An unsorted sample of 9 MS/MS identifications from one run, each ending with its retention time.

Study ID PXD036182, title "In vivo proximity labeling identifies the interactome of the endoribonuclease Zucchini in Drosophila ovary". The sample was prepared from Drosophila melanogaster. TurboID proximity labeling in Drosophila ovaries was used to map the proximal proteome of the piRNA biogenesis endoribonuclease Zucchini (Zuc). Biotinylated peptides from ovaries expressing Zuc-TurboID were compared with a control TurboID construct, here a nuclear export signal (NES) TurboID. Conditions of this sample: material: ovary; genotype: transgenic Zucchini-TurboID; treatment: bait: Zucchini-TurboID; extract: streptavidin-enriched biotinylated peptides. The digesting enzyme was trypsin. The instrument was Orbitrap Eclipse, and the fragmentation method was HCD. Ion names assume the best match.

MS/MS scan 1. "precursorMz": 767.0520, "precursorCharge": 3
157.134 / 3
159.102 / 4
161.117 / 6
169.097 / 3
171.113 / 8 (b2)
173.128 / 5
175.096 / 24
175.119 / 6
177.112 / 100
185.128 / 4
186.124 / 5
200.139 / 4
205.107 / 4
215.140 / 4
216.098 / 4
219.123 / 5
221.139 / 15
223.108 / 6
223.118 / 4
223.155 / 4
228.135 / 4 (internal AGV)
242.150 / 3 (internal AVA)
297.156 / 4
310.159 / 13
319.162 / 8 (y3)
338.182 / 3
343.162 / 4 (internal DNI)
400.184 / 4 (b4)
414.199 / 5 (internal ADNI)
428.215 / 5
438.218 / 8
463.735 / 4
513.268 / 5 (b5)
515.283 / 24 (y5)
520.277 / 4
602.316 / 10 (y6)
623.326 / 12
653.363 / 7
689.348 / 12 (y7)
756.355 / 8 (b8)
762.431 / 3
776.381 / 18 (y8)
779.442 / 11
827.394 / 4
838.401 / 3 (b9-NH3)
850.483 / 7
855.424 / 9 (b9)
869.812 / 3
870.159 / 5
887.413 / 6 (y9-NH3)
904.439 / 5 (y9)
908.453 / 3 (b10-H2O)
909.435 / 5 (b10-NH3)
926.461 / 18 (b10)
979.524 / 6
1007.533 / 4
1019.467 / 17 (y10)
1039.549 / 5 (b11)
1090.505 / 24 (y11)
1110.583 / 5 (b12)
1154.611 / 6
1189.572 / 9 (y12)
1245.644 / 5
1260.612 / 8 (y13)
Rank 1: VADNIDAGVAIAVADQSSSPVGDK (99%)
RT (min): 32.4

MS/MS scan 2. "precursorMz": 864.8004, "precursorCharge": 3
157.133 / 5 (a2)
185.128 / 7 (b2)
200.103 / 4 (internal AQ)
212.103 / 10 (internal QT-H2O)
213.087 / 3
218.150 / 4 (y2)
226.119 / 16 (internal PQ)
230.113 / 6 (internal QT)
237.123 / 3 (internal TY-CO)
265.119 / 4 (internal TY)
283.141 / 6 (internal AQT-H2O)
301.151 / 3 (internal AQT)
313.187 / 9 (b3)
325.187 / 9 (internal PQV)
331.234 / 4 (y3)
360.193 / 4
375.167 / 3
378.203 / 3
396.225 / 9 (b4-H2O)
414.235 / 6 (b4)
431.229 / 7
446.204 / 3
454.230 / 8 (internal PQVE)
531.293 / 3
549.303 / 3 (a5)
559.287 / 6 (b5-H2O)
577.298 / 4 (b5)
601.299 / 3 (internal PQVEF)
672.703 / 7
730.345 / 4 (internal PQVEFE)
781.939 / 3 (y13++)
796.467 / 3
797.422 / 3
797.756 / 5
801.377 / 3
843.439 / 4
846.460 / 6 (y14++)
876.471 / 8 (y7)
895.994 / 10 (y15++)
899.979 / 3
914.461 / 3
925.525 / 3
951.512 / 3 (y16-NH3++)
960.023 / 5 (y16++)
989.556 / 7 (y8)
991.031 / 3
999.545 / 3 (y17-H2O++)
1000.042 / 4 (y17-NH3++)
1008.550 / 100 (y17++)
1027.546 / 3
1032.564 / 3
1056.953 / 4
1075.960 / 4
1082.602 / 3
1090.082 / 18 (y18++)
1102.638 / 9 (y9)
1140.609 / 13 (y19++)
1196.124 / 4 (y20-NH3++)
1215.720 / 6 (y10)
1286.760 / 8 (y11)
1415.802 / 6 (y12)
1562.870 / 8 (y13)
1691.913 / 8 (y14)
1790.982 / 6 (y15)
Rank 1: LAQTYPQVEFEALLIRC[Carbamidomethyl]TQLAK (99%)
RT (min): 64.8

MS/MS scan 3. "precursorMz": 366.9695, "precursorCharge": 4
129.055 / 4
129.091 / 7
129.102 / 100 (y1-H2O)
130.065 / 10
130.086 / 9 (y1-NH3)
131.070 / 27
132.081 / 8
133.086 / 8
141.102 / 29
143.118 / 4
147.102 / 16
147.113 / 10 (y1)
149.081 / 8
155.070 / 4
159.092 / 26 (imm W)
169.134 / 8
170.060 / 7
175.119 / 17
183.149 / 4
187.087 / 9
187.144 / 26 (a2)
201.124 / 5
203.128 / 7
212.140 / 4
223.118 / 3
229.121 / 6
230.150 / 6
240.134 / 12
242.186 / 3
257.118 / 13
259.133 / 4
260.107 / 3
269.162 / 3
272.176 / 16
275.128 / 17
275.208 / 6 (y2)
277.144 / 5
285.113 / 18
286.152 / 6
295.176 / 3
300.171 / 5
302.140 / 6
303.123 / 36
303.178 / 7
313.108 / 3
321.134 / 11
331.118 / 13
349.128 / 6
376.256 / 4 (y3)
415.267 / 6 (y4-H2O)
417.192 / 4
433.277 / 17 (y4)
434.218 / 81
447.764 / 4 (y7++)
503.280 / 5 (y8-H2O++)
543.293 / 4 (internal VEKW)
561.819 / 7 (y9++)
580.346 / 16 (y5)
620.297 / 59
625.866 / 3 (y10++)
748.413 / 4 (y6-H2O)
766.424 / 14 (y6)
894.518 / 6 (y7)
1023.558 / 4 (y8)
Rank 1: TLKVEKWFGTKK (99%)
RT (min): 16.8

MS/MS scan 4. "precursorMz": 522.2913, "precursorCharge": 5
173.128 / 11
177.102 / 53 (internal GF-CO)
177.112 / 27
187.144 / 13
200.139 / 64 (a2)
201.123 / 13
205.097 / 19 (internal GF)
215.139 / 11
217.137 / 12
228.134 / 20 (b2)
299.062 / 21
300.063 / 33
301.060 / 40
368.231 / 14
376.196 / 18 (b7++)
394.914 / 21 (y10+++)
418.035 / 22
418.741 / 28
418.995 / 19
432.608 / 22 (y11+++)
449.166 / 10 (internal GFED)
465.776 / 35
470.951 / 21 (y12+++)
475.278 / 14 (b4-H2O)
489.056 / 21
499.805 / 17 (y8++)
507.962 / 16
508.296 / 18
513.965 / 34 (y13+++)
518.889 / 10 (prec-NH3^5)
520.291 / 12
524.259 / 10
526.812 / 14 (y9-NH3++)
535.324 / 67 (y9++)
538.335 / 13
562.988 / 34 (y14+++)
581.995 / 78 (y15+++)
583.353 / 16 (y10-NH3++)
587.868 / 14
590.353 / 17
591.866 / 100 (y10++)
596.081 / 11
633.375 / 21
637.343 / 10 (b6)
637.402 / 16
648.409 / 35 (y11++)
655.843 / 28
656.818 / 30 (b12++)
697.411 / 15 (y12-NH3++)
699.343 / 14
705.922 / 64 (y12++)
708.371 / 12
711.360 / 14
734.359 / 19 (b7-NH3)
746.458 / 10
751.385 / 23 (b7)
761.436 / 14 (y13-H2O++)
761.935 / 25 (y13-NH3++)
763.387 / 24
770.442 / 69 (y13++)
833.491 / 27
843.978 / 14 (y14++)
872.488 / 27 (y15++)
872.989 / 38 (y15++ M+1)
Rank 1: NIKHSGNIGFEDILAIARVMRPR (99%)
RT (min): 59.2

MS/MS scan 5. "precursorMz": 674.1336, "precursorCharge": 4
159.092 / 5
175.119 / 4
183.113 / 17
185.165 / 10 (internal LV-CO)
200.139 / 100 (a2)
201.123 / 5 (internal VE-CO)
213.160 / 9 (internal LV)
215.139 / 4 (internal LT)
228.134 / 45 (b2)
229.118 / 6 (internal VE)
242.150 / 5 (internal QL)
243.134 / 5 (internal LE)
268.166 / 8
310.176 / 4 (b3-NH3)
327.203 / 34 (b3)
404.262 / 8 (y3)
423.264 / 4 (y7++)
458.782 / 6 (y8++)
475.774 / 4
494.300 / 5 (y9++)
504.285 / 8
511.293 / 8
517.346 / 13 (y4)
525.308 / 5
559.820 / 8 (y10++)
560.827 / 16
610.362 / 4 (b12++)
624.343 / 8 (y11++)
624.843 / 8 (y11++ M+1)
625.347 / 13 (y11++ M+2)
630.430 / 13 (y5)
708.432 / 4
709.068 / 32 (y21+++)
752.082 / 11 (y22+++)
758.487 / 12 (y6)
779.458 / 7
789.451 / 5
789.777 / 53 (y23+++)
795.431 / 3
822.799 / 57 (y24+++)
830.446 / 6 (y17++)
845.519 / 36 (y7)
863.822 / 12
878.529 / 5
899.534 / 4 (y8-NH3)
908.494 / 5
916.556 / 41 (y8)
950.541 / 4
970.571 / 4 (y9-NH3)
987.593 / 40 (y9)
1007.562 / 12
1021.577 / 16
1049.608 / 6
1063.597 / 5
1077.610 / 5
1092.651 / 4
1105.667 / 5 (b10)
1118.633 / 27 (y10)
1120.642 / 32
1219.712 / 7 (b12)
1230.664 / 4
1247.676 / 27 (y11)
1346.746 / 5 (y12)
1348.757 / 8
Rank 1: NLVLEPRLVAGGGAVEMAASQLLTRK (99%)
RT (min): 61.4

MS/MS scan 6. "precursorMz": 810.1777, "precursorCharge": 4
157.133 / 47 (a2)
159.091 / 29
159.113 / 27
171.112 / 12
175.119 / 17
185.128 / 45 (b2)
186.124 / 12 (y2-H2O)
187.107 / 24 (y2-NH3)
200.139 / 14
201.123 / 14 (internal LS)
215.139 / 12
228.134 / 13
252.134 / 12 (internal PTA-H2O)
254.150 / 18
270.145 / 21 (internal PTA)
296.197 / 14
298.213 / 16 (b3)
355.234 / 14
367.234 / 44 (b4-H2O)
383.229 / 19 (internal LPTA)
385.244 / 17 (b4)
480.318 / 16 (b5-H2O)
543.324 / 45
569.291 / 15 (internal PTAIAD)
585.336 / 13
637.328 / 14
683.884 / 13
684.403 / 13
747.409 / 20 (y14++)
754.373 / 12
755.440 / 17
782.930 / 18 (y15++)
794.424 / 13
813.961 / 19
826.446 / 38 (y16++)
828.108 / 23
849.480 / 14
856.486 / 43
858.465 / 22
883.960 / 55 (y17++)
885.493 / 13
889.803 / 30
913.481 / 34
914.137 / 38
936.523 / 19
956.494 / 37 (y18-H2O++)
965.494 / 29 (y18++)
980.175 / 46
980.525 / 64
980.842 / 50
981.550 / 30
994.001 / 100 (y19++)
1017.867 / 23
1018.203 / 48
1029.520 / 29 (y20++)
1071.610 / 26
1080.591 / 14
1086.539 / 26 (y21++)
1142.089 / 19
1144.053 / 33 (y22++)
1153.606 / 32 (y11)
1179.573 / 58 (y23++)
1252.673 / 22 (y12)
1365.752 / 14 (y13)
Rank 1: ALLSLPTAIADNAGYDSAQLVSELRAGHAQGK (99%)
RT (min): 66.7

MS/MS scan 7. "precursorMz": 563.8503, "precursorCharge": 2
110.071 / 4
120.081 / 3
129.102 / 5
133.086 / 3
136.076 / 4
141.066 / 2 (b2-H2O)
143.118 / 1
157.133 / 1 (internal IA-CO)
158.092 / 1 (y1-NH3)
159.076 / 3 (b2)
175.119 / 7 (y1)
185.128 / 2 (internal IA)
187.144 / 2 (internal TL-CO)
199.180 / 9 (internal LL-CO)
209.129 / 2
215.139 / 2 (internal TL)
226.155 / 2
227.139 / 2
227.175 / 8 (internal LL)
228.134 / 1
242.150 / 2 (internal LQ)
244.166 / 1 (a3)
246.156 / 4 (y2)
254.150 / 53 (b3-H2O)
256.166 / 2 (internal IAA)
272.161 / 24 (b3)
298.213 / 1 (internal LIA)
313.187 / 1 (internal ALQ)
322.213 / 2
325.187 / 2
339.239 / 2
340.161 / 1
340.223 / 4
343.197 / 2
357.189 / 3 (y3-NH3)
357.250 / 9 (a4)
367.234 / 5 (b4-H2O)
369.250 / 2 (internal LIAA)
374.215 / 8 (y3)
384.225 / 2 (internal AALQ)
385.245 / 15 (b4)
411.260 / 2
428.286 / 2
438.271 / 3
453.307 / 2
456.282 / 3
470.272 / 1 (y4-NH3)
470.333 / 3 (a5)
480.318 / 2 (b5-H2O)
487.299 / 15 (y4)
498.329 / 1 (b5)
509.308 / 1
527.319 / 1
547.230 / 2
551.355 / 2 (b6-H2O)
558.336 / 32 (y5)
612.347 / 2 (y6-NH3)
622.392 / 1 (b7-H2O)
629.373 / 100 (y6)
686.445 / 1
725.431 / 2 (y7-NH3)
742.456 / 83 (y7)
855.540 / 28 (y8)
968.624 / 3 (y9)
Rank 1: GTLLIAALQAR (99%)
RT (min): 46.5

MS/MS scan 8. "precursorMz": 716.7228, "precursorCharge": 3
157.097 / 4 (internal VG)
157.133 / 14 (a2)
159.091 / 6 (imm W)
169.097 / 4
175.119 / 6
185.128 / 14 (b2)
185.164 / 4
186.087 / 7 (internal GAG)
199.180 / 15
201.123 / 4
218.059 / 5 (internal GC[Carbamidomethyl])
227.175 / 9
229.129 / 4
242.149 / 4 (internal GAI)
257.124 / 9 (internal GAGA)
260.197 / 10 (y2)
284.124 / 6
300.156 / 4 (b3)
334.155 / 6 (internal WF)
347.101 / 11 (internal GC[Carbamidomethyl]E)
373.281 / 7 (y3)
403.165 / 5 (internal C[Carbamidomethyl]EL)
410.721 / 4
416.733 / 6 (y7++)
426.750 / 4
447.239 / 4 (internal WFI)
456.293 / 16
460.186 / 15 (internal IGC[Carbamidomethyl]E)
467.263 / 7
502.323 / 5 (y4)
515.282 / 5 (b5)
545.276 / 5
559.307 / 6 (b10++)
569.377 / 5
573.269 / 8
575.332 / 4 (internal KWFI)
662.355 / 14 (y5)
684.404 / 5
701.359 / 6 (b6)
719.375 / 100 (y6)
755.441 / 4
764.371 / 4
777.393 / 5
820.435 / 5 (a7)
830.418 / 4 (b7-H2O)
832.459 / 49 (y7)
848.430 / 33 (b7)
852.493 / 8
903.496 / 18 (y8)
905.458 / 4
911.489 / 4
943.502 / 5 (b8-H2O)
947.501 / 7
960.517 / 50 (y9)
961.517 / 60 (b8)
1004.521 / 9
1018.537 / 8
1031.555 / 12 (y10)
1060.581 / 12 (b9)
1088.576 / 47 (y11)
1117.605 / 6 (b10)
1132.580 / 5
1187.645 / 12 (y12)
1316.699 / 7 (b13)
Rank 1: LADSKWFIVGAGAIGC[Carbamidomethyl]ELLK (99%)
Likely also present: LLTQARPQLDVFLKYAKVELTPPTPADIPAIR (5+), giving y1 175.119 | b2 227.175 | y4 456.293 | y5 569.377 | y6 684.404 | y7 755.441 | y8 852.493
RT (min): 65.6

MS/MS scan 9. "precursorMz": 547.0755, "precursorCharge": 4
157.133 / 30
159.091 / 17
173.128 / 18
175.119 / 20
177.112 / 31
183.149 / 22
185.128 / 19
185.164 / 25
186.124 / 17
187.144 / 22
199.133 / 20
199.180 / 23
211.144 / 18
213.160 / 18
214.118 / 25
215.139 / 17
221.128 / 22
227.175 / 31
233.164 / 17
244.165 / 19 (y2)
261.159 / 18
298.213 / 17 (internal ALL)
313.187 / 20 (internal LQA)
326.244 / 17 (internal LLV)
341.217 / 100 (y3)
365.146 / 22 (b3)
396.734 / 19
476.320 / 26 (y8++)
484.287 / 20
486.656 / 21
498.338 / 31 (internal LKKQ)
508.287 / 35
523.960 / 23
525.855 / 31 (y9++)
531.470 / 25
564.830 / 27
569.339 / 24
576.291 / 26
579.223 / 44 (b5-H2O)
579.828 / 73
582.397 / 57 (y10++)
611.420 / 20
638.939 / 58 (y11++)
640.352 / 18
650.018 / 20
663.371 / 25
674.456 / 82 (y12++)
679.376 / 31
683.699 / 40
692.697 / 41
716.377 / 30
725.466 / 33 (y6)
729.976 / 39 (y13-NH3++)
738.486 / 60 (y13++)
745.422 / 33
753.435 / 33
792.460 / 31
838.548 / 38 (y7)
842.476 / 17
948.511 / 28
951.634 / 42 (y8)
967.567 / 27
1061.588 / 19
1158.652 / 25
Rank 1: YSNMTLQALLVLLKKQPPK (99%)
RT (min): 64.9